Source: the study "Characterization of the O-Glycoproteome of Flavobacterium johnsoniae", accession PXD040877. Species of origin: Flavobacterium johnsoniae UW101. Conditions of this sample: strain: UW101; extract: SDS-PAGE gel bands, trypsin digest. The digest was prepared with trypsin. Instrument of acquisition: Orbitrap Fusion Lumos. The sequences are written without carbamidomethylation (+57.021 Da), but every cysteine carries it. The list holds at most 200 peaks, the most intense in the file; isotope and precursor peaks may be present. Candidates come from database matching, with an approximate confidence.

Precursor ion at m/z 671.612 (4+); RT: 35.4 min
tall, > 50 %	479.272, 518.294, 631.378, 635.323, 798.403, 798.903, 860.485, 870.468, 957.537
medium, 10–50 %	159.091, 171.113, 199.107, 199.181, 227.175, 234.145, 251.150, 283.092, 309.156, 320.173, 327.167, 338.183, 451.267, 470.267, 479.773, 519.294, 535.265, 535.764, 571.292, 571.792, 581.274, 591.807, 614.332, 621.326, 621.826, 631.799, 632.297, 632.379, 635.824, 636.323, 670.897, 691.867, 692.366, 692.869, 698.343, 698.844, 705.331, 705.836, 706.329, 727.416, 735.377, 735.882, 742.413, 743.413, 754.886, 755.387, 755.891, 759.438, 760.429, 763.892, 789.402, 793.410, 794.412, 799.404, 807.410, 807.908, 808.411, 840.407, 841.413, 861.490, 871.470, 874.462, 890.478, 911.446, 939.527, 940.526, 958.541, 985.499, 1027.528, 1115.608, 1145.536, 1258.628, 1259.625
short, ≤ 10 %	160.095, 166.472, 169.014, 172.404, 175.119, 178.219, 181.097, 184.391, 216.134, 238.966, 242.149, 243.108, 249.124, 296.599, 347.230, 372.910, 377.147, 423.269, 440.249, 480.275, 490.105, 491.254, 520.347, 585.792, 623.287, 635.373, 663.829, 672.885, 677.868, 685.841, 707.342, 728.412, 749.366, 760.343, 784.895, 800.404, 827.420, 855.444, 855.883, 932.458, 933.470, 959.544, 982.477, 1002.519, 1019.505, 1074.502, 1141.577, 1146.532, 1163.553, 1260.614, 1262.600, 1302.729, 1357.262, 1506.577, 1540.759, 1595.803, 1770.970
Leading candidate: VTHLYLYHNQLSGSIPTQIGNLSK
Chance of being right: 99%
Close rivals: none
Explained intensity: 62%; Cleavages seen: 19 of 23; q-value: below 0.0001; Protein: Two component regulator three Y domain protein (Fjoh_0602, A5FMD2); Taxon: Flavobacterium johnsoniae
Explained peaks: y2 (234.145); y3 (347.230); y5 (518.294); y6 (631.378); y7 (759.438); y8 (860.485); y9 (957.537); y9²⁺ (479.272); b3 (338.183); b4 (451.267); b5 (614.332); b6 (727.416); b7 (890.478); b8 (1027.528); b9 (1141.577); b9²⁺ (571.292); b10²⁺ (635.323); b11²⁺ (691.867); b12²⁺ (735.377); b13²⁺ (763.892); b14²⁺ (807.410); y2-H2O (216.134); y7-NH3 (742.413); y9-H2O (939.527); y9-H2O²⁺ (470.267); b3-H2O (320.173); b13-H2O²⁺ (754.886); b14-H2O (1595.803); b14-H2O²⁺ (798.403); b15-NH3²⁺ (855.444); a4 (423.269); internal IG (171.113); internal PT-H2O (181.097); internal PT (199.107); internal QL (242.149); internal NQ (243.108); internal HL (251.150); internal PTQ-H2O (309.156); internal PTQ (327.167); internal IPTQ (440.249); y9²⁺ isotope (479.773); y9²⁺ 2nd isotope (480.275); y5 isotope (519.294); b9²⁺ isotope (571.792); y6 isotope (632.379); b10²⁺ isotope (635.824); b10²⁺ 2nd isotope (636.323); b11²⁺ isotope (692.366); b11²⁺ 2nd isotope (692.869); b12²⁺ isotope (735.882); y7-NH3 isotope (743.413); b13-H2O²⁺ isotope (755.387); b13-H2O²⁺ 2nd isotope (755.891); b14-H2O²⁺ isotope (798.903); b14-H2O²⁺ 2nd isotope (799.404); b14²⁺ isotope (807.908); b14²⁺ 2nd isotope (808.411); y8 isotope (861.490); y9-H2O isotope (940.526); y9 isotope (958.541); y9 2nd isotope (959.544)